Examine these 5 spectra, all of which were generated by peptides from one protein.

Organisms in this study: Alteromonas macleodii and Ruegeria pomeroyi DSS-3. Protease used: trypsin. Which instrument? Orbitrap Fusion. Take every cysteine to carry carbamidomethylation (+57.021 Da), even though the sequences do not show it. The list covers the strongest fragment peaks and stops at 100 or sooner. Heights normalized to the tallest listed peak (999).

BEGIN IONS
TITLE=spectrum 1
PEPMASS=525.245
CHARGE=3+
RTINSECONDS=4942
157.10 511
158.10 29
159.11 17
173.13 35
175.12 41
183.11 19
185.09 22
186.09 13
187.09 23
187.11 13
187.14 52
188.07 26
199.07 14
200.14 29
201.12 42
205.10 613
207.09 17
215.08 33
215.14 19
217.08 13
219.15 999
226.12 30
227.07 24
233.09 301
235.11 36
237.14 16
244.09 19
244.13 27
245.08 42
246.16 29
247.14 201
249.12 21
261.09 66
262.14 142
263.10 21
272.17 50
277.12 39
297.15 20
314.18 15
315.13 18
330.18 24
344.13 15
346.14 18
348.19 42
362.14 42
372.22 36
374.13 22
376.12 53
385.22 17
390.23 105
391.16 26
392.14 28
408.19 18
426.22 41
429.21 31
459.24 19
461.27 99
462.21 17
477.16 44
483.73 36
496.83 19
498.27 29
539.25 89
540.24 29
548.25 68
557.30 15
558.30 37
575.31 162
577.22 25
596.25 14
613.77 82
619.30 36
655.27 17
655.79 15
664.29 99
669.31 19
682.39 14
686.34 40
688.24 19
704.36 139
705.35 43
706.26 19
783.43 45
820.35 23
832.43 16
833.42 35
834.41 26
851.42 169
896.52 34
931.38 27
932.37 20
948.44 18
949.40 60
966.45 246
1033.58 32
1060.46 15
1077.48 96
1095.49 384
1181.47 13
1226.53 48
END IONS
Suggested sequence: FVTMEDFENAKDK
Chance of being right: 99%
Ion assignments:
  173.13 VT-CO internal
  183.11 VT-H2O internal
  186.09 NA internal
  187.11 y(3)-NH3 2+
  200.14 AK internal
  201.12 VT internal
  205.10 TM-CO internal
  215.08 TM-H2O internal
  217.08 ED-CO internal
  219.15 a(2)
  227.07 ED-H2O internal
  233.09 TM internal
  235.11 DF-CO internal
  244.09 EN internal
  244.13 y(2)-H2O
  245.08 ED internal
  247.14 b(2)
  249.12 FE-CO internal
  261.09 ME internal
  262.14 y(2)
  263.10 DF internal
  277.12 FE internal
  314.18 NAK internal
  315.13 ENA internal
  330.18 b(3)-H2O
  344.13 TME-H2O internal
  348.19 b(3)
  362.14 TME internal
  372.22 y(3)-H2O
  374.13 EDF-H2O internal
  376.12 MED internal
  390.23 y(3)
  391.16 FEN internal
  392.14 EDF internal
  426.22 y(7) 2+
  429.21 NAKD internal
  461.27 y(4)
  477.16 TMED internal
  483.73 y(8) 2+
  539.25 y(9)-H2O 2+
  548.25 y(9) 2+
  557.30 y(5)-H2O
  575.31 y(5)
  613.77 y(10) 2+
  664.29 y(11) 2+
  686.34 y(6)-H2O
  704.36 y(6)
  833.42 y(7)-H2O
  851.42 y(7)
  948.44 y(8)-H2O
  966.45 y(8)
  1077.48 y(9)-H2O
  1095.49 y(9)
  1226.53 y(10)
Likely interfering peptide: VSSAVVHLTALPEPR [z=3] - y(1) 175.12, y(2) 272.17, y(4) 498.27, y(6) 682.39, y(7) 783.43, y(8) 896.52, y(9) 1033.58

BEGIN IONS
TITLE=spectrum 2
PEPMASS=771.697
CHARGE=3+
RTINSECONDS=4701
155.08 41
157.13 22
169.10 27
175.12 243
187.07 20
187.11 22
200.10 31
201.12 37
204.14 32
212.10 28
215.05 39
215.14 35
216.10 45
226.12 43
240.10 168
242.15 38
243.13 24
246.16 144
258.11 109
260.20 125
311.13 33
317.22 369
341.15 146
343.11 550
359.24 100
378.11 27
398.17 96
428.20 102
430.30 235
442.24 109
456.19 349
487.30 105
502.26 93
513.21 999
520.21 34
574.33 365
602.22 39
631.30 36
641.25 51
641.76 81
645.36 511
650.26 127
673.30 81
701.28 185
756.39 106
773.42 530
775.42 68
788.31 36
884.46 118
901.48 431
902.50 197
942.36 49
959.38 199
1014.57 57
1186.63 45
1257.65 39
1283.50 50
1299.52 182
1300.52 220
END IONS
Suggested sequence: YGEDHVSNGPAGDIQQASQLAR
Chance of being right: 99%
Ion assignments:
  155.08 GP internal
  169.10 PA internal
  175.12 y(1)
  187.07 GE internal
  187.11 VS internal
  200.10 QA internal
  216.10 SQ internal
  226.12 GPA internal
  242.15 IQ internal
  246.16 y(2)
  341.15 PAGD internal
  359.24 y(3)
  442.24 y(8)-H2O 2+
  487.30 y(4)
  520.21 b(10)-NH3 2+
  574.33 y(5)
  602.22 b(5)
  641.25 b(13)-H2O 2+
  645.36 y(6)
  650.26 b(13) 2+
  701.28 b(6)
  756.39 y(7)-NH3
  773.42 y(7)
  788.31 b(7)
  884.46 y(8)-NH3
  901.48 y(8)
  942.36 b(9)-NH3
  959.38 b(9)
  1014.57 y(9)
  1257.65 y(12)
  1299.52 b(13)
  1300.52 b(13) 13C

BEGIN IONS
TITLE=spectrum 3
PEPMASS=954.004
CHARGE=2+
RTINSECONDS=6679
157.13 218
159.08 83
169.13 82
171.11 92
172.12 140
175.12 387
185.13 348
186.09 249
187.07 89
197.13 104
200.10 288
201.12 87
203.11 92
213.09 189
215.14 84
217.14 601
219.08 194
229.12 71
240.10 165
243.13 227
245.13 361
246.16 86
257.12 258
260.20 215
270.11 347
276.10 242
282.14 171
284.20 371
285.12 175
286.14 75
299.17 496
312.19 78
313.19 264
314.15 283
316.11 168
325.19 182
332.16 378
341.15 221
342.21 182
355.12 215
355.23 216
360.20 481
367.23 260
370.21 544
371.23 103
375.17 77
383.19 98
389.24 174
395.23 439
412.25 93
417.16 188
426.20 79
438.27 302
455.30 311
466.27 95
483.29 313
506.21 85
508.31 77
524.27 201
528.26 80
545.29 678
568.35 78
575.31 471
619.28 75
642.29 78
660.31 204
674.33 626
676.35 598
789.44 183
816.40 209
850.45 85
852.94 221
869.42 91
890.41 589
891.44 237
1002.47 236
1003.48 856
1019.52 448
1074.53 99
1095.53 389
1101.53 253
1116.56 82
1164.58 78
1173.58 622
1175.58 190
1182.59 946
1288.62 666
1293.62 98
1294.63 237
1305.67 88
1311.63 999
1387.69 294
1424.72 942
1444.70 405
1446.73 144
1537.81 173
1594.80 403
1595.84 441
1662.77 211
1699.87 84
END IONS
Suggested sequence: LAQGLLEYETLTGEEIK
Chance of being right: 99%
Ion assignments:
  157.13 a(2)
  185.13 b(2)
  257.12 AQG internal
  260.20 y(2)
  284.20 GLL internal
  299.17 QGL internal
  313.19 b(3)
  342.21 a(4)
  370.21 b(4)
  371.23 y(3)-H2O
  389.24 y(3)
  412.25 QGLL internal
  417.16 TGEE internal
  466.27 b(5)-NH3
  483.29 b(5)
  575.31 y(5)
  676.35 y(6)
  789.44 y(7)
  852.94 y(15)-H2O 2+
  1019.52 y(9)
  1101.53 b(10)-NH3
  1164.58 y(10)-H2O
  1182.59 y(10)
  1293.62 y(11)-H2O
  1294.63 y(11)-NH3
  1311.63 y(11)
  1424.72 y(12)
  1537.81 y(13)
  1594.80 y(14)
Likely interfering peptide: MISMGVDGLITDEPAMAR [z=2] - y(1) 175.12, b(2) 245.13, y(2) 246.16, b(3) 332.16, y(5) 545.29, y(6) 674.33, y(8) 890.41, y(9) 1003.48, y(12) 1288.62, y(13) 1387.69, y(14) 1444.70, y(16) 1662.77

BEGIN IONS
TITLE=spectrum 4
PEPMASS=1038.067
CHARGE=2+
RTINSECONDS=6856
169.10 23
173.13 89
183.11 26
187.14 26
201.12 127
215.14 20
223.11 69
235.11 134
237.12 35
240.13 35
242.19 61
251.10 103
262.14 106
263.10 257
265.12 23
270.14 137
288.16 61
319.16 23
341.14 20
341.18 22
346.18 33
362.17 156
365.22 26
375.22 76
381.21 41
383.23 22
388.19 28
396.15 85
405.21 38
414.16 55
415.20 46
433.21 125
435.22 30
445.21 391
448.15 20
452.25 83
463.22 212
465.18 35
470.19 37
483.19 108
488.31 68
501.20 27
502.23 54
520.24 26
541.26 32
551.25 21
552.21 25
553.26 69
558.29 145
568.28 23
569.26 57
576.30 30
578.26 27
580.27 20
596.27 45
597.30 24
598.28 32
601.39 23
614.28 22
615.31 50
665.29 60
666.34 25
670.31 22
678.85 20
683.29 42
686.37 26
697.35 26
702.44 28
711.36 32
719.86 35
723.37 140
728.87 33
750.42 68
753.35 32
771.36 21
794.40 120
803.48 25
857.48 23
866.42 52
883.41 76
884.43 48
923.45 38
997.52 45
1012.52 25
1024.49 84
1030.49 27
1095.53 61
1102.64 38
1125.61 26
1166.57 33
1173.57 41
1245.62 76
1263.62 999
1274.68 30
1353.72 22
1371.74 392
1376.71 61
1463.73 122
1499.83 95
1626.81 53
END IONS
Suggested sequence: DFVTIKPGDAEVTTLLIDK
Chance of being right: 99%
Ion assignments:
  235.11 a(2)
  262.14 y(2)
  263.10 b(2)
  341.14 PGDA internal
  362.17 b(3)
  375.22 y(3)
  435.22 a(4)
  445.21 b(4)-H2O
  463.22 b(4)
  470.19 PGDAE internal
  488.31 y(4)
  558.29 b(5)-H2O
  569.26 PGDAEV internal
  576.30 b(5)
  601.39 y(5)
  686.37 y(13) 2+
  702.44 y(6)
  728.87 b(14)-H2O 2+
  750.42 y(14) 2+
  803.48 y(7)
  857.48 y(16) 2+
  1102.64 y(10)
  1173.57 b(11)
  1274.68 y(12)
  1353.72 y(13)-H2O
  1371.74 y(13)
  1499.83 y(14)
Likely interfering peptide: SISYYSIPAATEAGLGDFSK [z=2] - b(2) 201.12, b(3) 288.16, y(3) 381.21, y(5) 553.26, b(5) 614.28, y(6) 666.34, y(7) 723.37, y(8) 794.40, y(10) 1024.49, y(11) 1095.53, y(12) 1166.57, y(13) 1263.62, y(14) 1376.71, y(15) 1463.73, y(16) 1626.81

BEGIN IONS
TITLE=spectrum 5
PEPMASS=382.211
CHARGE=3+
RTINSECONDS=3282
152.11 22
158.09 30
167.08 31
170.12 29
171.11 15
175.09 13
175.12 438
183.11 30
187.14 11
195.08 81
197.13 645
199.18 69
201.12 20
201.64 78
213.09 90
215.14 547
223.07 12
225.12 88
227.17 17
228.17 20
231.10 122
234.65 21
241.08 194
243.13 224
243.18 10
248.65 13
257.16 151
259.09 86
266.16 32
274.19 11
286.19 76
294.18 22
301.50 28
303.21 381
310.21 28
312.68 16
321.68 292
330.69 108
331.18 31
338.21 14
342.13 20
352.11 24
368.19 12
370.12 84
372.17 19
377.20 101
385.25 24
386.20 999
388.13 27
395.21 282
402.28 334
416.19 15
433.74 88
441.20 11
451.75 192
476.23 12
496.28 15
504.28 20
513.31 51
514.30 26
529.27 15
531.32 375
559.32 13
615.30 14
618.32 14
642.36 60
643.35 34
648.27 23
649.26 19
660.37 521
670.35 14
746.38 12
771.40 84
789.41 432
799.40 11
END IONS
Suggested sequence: ELIEEEVKR
Chance of being right: 99%
Ion assignments:
  158.09 y(1)-NH3
  175.12 y(1)
  199.18 LI-CO internal
  201.64 y(3) 2+
  215.14 a(2)
  225.12 b(2)-H2O
  227.17 LI internal
  228.17 VK internal
  231.10 EE-CO internal
  241.08 EE-H2O internal
  243.13 b(2)
  257.16 y(4)-H2O 2+
  259.09 EE internal
  266.16 y(4) 2+
  286.19 y(2)-NH3
  301.50 y(7) 3+
  303.21 y(2)
  321.68 y(5)-H2O 2+
  330.69 y(5) 2+
  338.21 b(3)-H2O
  370.12 EEE-H2O internal
  372.17 IEE internal
  385.25 y(3)-NH3
  386.20 y(6)-H2O 2+
  388.13 EEE internal
  395.21 y(6) 2+
  402.28 y(3)
  451.75 y(7) 2+
  513.31 y(4)-H2O
  531.32 y(4)
  642.36 y(5)-H2O
  660.37 y(5)
  771.40 y(6)-H2O
  789.41 y(6)

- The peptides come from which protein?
  ATP-dependent zinc metalloprotease FtsH (ftsH, Q5LNU8, Ruegeria pomeroyi).

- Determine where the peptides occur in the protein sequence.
  DFVTIKPGDAEVTTLLIDK (71-89), FVTMEDFENAKDK (383-395), YGEDHVSNGPAGDIQQASQLAR (484-505), ELIEEEVKR (544-552), LAQGLLEYETLTGEEIK (575-591).

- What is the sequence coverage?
  Sequence coverage is 13% (80 of 639 residues).